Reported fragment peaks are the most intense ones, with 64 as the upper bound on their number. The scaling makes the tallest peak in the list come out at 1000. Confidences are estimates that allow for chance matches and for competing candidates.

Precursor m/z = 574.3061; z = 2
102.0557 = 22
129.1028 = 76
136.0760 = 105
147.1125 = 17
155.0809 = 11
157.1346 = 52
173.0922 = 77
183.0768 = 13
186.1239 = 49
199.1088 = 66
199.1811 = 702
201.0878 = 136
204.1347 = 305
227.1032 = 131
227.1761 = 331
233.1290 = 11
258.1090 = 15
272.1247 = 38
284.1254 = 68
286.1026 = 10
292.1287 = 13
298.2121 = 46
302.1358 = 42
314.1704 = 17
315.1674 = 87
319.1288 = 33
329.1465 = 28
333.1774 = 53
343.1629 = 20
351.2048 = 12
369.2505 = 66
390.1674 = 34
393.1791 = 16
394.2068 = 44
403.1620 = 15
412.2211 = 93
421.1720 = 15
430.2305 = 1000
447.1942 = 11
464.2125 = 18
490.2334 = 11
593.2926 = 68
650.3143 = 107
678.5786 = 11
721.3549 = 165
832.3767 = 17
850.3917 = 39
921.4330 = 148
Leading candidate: LLAEAGYPEGK
Confidence: almost certain
Modifications: none
Theoretical neutral mass: 1146.5921 Da
Share of listed intensity explained: 91%
Measured neutral mass: 1146.598 Da
Order not fixed by the main ion series: none
Matched peaks:
102.0557 = 22 = immonium E
129.1028 = 76 = y1-H2O
136.0760 = 105 = immonium Y
147.1125 = 17 = y1
155.0809 = 11 = ?
157.1346 = 52 = ?
173.0922 = 77 = AE-CO internal
183.0768 = 13 = AE-H2O internal
186.1239 = 49 = y2-H2O
199.1088 = 66 = PE-CO internal
199.1811 = 702 = a2
201.0878 = 136 = AE internal
204.1347 = 305 = y2
227.1032 = 131 = PE internal
227.1761 = 331 = b2
233.1290 = 11 = ?
258.1090 = 15 = EAG internal
272.1247 = 38 = AEA internal
284.1254 = 68 = PEG internal
286.1026 = 10 = ?
292.1287 = 13 = AGY internal
298.2121 = 46 = b3
302.1358 = 42 = ?
314.1704 = 17 = LAE internal
315.1674 = 87 = y3-H2O
319.1288 = 33 = ?
329.1465 = 28 = AEAG internal
333.1774 = 53 = y3
343.1629 = 20 = ?
351.2048 = 12 = ?
369.2505 = 66 = ?
390.1674 = 34 = YPE internal
393.1791 = 16 = ?
394.2068 = 44 = ?
403.1620 = 15 = ?
412.2211 = 93 = y4-H2O
421.1720 = 15 = EAGY internal
430.2305 = 1000 = y4
447.1942 = 11 = ?
464.2125 = 18 = ?
490.2334 = 11 = ?
593.2926 = 68 = y5
650.3143 = 107 = y6
678.5786 = 11 = ?
721.3549 = 165 = y7
832.3767 = 17 = y8-H2O
850.3917 = 39 = y8
921.4330 = 148 = y9

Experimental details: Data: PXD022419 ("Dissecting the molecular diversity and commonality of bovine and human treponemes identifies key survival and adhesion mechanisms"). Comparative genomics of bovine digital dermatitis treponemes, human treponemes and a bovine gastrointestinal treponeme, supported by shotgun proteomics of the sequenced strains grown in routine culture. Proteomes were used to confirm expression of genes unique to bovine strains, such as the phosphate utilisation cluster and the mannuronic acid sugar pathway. Sample conditions: material: cell pellet. Protease used: trypsin. MS/MS acquired on Q Exactive.